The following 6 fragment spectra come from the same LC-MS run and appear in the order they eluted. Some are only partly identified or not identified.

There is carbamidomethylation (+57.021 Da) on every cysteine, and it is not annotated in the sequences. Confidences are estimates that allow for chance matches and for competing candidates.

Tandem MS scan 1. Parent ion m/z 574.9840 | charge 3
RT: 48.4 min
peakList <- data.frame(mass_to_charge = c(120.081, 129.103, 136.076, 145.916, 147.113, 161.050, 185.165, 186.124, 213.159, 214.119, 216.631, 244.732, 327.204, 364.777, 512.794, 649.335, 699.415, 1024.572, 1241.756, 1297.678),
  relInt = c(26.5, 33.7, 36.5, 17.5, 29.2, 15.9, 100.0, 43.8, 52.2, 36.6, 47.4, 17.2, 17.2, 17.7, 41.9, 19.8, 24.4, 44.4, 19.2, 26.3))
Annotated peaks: 129.103 -> y1-H2O+, 147.113 -> y1+, 185.165 -> a2+, 186.124 -> int(VN-CO), 213.159 -> b2+, 214.119 -> int(VN), 327.204 -> b3+, 512.794 -> y9++, 649.335 -> y12++, 699.415 -> y6+, 1024.572 -> y9+, 1297.678 -> y12+
Call: IVNVTGDPIDERGPIK (fairly high)

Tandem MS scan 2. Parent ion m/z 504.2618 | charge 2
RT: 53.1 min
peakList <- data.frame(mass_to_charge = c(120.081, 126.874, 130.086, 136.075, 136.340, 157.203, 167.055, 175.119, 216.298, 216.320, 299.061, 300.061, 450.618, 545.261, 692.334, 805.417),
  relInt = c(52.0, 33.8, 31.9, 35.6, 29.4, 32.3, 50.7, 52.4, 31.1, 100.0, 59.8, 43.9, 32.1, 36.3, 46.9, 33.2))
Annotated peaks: 120.081 -> imm F, 175.119 -> y1+, 545.261 -> y5+, 692.334 -> y6+, 805.417 -> y7+
Call: TTIFSPEGR (fairly high)

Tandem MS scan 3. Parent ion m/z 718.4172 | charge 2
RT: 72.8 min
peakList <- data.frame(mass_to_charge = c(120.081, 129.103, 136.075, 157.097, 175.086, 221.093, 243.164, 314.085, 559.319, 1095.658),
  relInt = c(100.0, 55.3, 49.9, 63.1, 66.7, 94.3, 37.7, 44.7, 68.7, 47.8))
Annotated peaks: 129.103 -> a2+, 157.097 -> b2+, 559.319 -> y5+, 1095.658 -> y10+
Call: GVSPPINVLPSLSR (low)

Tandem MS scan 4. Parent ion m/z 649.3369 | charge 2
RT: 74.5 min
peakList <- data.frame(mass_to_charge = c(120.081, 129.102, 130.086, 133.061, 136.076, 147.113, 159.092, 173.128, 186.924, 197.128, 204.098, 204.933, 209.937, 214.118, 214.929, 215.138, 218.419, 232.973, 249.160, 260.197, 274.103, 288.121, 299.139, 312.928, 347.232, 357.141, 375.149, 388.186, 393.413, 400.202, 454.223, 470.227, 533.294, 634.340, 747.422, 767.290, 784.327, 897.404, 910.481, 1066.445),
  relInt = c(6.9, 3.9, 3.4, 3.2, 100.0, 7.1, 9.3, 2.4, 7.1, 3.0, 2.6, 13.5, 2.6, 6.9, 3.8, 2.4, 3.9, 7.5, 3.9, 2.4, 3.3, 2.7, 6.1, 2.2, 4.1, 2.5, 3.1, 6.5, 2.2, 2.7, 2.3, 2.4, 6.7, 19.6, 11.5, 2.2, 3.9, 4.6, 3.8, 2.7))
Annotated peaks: 129.102 -> y1-H2O+, 130.086 -> y1-NH3+, 136.076 -> imm Y, 147.113 -> y1+, 197.128 -> a2+, 215.138 -> int(IT), 260.197 -> y2+, 274.103 -> int(GES), 288.121 -> int(TGE), 347.232 -> y3+, 375.149 -> int(TGES), 388.186 -> b3+, 533.294 -> y5+, 634.340 -> y6+, 747.422 -> y7+, 910.481 -> y8+
Call: (-17.03)-QIYYITGESIK (high)

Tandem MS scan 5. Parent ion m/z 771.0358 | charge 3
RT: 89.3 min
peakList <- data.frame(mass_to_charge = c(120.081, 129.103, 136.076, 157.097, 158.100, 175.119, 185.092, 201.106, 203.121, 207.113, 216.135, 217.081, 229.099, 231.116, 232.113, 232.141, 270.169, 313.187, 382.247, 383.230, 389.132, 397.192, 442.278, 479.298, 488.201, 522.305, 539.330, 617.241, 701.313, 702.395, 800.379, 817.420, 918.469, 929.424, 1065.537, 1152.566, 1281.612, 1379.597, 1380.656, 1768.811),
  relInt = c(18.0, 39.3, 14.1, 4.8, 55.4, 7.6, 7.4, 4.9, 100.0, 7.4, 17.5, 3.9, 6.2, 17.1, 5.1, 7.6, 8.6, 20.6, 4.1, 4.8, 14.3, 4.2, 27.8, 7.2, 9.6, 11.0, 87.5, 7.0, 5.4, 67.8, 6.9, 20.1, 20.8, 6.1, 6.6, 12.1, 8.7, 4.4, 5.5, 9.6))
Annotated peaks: 120.081 -> imm F, 136.076 -> imm Y, 157.097 -> int(PS-CO), 175.119 -> y1+, 185.092 -> int(PS), 201.106 -> int(PM-CO), 203.121 -> a2+, 216.135 -> int(SK), 217.081 -> int(ES), 229.099 -> int(PM), 231.116 -> b2+, 232.141 -> y2+, 270.169 -> y5++, 313.187 -> int(PSK), 389.132 -> int(PMC), 397.192 -> b4-H2O+, 442.278 -> y4+, 488.201 -> int(PMCV), 522.305 -> y5-NH3+, 539.330 -> y5+, 617.241 -> int(PMCVE), 701.313 -> int(PSKPMC), 702.395 -> y6+, 817.420 -> y7+, 918.469 -> y8+, 1065.537 -> y9+, 1152.566 -> y10+, 1281.612 -> y11+, 1768.811 -> y15+
Call: MVPSKPMCVESFTDYPPLGR (high)

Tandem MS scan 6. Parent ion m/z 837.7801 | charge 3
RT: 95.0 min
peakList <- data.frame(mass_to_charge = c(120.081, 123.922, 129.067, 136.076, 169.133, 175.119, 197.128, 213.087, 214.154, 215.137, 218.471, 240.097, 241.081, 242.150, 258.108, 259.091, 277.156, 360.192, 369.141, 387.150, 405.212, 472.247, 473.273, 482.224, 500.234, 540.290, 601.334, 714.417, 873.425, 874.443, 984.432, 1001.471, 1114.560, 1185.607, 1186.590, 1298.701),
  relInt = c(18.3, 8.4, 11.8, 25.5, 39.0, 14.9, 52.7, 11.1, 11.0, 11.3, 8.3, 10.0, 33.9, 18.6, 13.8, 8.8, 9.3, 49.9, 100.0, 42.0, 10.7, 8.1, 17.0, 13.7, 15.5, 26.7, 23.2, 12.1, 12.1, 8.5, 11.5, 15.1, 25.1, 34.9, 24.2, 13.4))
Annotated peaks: 120.081 -> imm F, 136.076 -> imm Y, 169.133 -> int(PV-CO), 175.119 -> y1+, 197.128 -> int(PV), 214.154 -> int(QL-CO), 240.097 -> int(EQ-H2O), 241.081 -> b2-H2O+, 242.150 -> int(QL), 258.108 -> int(EQ), 259.091 -> b2+, 277.156 -> int(YL), 360.192 -> int(PVY), 369.141 -> b3-H2O+, 387.150 -> b3+, 405.212 -> int(YLQ), 473.273 -> int(LPVY), 482.224 -> b4-H2O+, 500.234 -> b4+, 540.290 -> y4+, 601.334 -> int(PVYLQ), 714.417 -> int(PVYLQI), 873.425 -> y7+, 1001.471 -> y8+, 1114.560 -> y9+, 1185.607 -> y10+, 1298.701 -> y11+
Call: EEQLLPVYLQIALQFADLHDR (high)

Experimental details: The sample was prepared from Aspergillus fumigatus CEA10. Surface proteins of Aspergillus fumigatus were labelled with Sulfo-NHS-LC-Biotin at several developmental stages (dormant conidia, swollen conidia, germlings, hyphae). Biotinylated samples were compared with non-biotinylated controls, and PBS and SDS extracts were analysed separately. The sample: strain: CEA10; extract: SDS buffer extract. The digesting enzyme was trypsin. Analysis was carried out on Q Exactive HF.